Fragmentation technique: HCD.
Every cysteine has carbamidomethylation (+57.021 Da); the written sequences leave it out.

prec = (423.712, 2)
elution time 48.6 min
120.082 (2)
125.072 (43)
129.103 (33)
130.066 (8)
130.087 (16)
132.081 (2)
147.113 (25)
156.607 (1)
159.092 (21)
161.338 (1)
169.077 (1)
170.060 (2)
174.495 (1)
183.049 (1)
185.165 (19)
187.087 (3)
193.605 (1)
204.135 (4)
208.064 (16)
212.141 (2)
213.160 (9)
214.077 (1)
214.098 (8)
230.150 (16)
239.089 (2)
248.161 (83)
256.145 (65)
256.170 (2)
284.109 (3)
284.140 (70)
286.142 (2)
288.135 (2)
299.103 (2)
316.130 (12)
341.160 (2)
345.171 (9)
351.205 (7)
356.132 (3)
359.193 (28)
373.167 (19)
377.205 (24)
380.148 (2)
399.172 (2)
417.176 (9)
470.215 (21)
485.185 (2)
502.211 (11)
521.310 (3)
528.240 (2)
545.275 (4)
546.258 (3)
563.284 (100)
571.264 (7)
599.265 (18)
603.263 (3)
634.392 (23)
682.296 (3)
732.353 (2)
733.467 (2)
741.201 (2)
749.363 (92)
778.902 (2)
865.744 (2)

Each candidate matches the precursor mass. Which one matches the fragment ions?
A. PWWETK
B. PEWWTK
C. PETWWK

A; PWWETK. Matching the b and y ions to the spectrum gives 7 for A, 4 for B and 2 for C.

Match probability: 99%
Ion assignments: 563.284 -> y4, 749.363 -> y5, 248.161 -> y2, 284.140 -> b2, 256.145 -> a2, 129.103 -> y1-H2O, 359.193 -> y3-H2O, 147.113 -> y1, 377.205 -> y3, 159.092 -> imm W, 373.167 -> int(WW), 599.265 -> b4, 230.150 -> y2-H2O, 130.087 -> y1-NH3, 316.130 -> int(WE), 502.211 -> int(WWE), 345.171 -> int(WW-CO), 417.176 -> int(WET), 571.264 -> a4, 545.275 -> y4-H2O, 682.296 -> b5-H2O, 546.258 -> y4-NH3, 288.135 -> int(WE-CO)